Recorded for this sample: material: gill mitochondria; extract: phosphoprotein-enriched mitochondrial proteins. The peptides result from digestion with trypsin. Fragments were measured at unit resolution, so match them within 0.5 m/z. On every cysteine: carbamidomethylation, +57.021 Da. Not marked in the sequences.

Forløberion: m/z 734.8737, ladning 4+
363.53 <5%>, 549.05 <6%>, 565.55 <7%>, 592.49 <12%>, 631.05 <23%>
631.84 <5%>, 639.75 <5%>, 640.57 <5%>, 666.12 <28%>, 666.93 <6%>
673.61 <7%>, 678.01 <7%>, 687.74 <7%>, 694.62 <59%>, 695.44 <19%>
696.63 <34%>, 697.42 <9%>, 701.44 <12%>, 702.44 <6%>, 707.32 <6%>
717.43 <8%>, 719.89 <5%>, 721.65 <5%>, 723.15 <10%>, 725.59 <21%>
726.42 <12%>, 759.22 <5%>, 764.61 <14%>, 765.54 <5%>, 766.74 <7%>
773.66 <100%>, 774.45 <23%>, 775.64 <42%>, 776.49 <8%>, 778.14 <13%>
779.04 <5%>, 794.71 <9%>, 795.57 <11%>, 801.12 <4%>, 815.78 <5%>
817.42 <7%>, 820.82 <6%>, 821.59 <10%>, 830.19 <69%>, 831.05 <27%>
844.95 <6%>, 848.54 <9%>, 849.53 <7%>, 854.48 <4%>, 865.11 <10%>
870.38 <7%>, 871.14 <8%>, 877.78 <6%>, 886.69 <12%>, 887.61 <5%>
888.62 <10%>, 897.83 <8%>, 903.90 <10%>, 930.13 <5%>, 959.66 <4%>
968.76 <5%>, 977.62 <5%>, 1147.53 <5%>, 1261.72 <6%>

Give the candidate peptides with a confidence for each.
DLVM[+15.9949]LLFETSLLASGFSLEEPGTHASR, 99%

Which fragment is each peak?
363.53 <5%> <?>, 549.05 <6%> <?>, 565.55 <7%> <?>, 592.49 <12%> <y11²⁺>, 631.05 <23%> <?>
631.84 <5%> <?>, 639.75 <5%> <?>, 640.57 <5%> <?>, 666.12 <28%> <y12²⁺>, 666.93 <6%> <?>
673.61 <7%> <?>, 678.01 <7%> <?>, 687.74 <7%> <?>, 694.62 <59%> <y13²⁺>, 695.44 <19%> <?>
696.63 <34%> <b12²⁺>, 697.42 <9%> <?>, 701.44 <12%> <b6>, 702.44 <6%> <b6 iso1>, 707.32 <6%> <?>
717.43 <8%> <?>, 719.89 <5%> <?>, 721.65 <5%> <?>, 723.15 <10%> <b13-H2O²⁺>, 725.59 <21%> <y7>
726.42 <12%> <y7 iso1>, 759.22 <5%> <?>, 764.61 <14%> <y15-H2O²⁺>, 765.54 <5%> <?>, 766.74 <7%> <?>
773.66 <100%> <y15²⁺>, 774.45 <23%> <?>, 775.64 <42%> <b14²⁺>, 776.49 <8%> <?>, 778.14 <13%> <?>
779.04 <5%> <?>, 794.71 <9%> <?>, 795.57 <11%> <?>, 801.12 <4%> <?>, 815.78 <5%> <?>
817.42 <7%> <?>, 820.82 <6%> <?>, 821.59 <10%> <?>, 830.19 <69%> <y16²⁺>, 831.05 <27%> <?>
844.95 <6%> <?>, 848.54 <9%> <b7>, 849.53 <7%> <?>, 854.48 <4%> <y8>, 865.11 <10%> <?>
870.38 <7%> <?>, 871.14 <8%> <?>, 877.78 <6%> <?>, 886.69 <12%> <y17²⁺>, 887.61 <5%> <?>
888.62 <10%> <?>, 897.83 <8%> <?>, 903.90 <10%> <y25³⁺>, 930.13 <5%> <y18²⁺>, 959.66 <4%> <?>
968.76 <5%> <?>, 977.62 <5%> <?>, 1147.53 <5%> <?>, 1261.72 <6%> <?>

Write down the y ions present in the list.
y7, y8, y11, y12, y13, y15, y16, y17, y18 and y25.

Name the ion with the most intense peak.
Ion: y15²⁺. m/z: 773.66. Corresponds to the last 15 residues (ASGFSLEEPGTHASR), charge 2+.

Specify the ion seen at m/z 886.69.
m/z 886.69 is labelled y17²⁺, which refers to the last 17 residues (LLASGFSLEEPGTHASR), charge 2+.

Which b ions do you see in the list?
b6, b7, b12 and b14.